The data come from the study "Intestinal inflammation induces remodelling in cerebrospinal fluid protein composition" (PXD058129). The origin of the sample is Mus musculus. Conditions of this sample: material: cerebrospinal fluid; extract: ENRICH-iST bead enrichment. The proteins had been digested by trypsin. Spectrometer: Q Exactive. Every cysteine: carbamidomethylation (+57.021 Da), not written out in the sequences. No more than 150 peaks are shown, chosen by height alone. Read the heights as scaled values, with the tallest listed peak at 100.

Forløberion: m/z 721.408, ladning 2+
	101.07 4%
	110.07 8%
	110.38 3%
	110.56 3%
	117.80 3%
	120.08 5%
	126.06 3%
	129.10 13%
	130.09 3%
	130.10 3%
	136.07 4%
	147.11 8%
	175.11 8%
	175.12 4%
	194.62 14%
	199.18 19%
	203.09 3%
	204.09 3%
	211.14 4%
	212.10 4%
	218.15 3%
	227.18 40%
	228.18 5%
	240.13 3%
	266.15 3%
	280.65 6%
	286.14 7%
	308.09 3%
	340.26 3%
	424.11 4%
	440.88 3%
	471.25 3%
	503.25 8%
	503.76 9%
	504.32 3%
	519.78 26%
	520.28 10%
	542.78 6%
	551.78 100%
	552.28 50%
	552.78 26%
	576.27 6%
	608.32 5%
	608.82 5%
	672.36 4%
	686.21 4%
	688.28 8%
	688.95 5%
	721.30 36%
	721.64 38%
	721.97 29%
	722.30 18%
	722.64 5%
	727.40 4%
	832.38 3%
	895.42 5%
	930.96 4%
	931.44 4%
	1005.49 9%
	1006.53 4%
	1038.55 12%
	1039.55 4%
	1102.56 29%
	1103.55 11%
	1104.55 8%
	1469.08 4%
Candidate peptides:
1. LLLPPAQM[+15.9949]GSLSAK	80%
2. another sequence or form	20%
Peak labels:
imm. Q	101.07
y1-H2O	129.10
y1-NH3	130.09
y1	147.11
a2	199.18
int. LP	211.14
y2	218.15
b2	227.18
b2 isotope	228.18
int. PPA	266.15
b3	340.26
y10-CH4SO(2+)	471.25
y10(2+)	503.25
y10(2+) isotope	503.76
y11-CH4SO(2+)	519.78
y11-CH4SO(2+) isotope	520.28
y11-H2O(2+)	542.78
y11(2+)	551.78
y11(2+) isotope	552.28
y11(2+) 2nd isotope	552.78
y12(2+)	608.32
y12(2+) isotope	608.82
y10	1005.49
b10-H2O	1006.53
y11-CH4SO	1038.55
y11-CH4SO isotope	1039.55
y11	1102.56